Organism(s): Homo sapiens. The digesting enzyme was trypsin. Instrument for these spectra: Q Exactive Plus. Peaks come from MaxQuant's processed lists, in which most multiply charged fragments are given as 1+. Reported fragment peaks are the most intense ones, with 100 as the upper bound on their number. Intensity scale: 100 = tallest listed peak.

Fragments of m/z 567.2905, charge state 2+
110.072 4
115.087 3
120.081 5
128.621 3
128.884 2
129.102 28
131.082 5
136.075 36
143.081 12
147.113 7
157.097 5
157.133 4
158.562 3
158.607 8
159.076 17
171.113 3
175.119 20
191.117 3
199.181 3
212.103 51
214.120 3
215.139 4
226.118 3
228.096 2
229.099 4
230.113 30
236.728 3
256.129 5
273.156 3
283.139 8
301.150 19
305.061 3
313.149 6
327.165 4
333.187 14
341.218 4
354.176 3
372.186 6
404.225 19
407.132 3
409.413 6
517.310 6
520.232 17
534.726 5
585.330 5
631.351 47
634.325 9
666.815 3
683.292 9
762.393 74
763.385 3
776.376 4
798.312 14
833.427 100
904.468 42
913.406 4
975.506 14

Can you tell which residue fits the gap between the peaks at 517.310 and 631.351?
The spacing comes out at 114.041. That corresponds to asparagine (N), residue mass 114.043.

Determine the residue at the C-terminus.
It is arginine (R).

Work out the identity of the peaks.
175.119 (y1); 333.187 (y3); 404.225 (y4); 517.310 (y5); 631.351 (y6); 762.393 (y7); 833.427 (y8); 904.468 (y9); 975.506 (y10); 159.076 (b2); 230.113 (b3); 301.150 (b4); 372.186 (b5); 212.103 (b3-H2O); 283.139 (b4-H2O); 354.176 (b5-H2O); 131.082 (a2); 273.156 (a4); 115.087 (int AA-CO); 143.081 (int AA); 214.120 (int AAA)

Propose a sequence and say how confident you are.
ASAAAMNLASAR
P(correct): 0.99
Alternatives: none close

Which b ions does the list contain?
b2, b3, b4 and b5.